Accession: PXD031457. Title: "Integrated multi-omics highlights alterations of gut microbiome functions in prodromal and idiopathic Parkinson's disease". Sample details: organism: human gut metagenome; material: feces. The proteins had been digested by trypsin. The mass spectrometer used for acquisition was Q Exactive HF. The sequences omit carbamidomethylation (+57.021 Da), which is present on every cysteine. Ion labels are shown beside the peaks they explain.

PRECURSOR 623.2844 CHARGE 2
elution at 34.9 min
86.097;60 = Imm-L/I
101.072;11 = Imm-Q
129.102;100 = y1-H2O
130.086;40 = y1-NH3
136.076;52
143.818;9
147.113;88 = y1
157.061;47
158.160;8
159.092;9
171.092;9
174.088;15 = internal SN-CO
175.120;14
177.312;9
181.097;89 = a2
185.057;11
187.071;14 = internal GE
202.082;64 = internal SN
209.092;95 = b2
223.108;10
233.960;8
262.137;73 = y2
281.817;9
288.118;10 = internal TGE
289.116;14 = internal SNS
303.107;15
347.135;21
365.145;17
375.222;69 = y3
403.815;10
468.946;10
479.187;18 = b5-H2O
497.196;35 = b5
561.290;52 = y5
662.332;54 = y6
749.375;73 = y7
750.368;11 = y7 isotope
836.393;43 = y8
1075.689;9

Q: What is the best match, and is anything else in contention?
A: [-17.0265]-QPSNSSTGELDK
Confidence: 0.99

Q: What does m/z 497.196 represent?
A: m/z 497.196 corresponds to b5, i.e. the first 5 residues (QPSNS), charge 1+.

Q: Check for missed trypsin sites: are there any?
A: No.